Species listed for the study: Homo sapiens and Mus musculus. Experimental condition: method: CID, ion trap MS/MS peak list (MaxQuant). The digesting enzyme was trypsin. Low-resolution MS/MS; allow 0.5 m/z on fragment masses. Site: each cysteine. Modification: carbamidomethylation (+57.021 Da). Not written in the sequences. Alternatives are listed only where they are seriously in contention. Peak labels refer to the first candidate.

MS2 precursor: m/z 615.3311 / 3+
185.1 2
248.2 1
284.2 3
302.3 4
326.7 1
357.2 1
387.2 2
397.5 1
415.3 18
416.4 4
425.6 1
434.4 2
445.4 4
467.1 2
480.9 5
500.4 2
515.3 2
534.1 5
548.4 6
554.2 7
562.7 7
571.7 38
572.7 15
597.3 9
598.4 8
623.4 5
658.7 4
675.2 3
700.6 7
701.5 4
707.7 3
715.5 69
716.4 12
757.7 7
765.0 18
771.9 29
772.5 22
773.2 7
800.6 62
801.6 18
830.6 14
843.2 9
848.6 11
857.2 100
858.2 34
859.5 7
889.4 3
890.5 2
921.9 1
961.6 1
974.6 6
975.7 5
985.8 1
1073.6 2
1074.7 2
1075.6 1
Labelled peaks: 284.2 y3-18, 302.3 y3, 415.3 y4, 416.4 y4 isotope, 700.6 y6, 715.5 b13^2+, 771.9 b14^2+, 773.2 y14-18^2+, 800.6 b15^2+, 830.6 y15^2+, 857.2 b16^2+, 859.5 b8, 974.6 b9, 975.7 b9 isotope, 985.8 y9, 1073.6 b10
Peptide: LAPDYDALDVANK(+43.01)IGII
Match probability: 90%
Modifications: carbamylation on K13; Monoisotopic mass: 1842.9727 Da; Explained intensity: 54%; Species: Homo sapiens; Precursor neutral mass: 1842.971 Da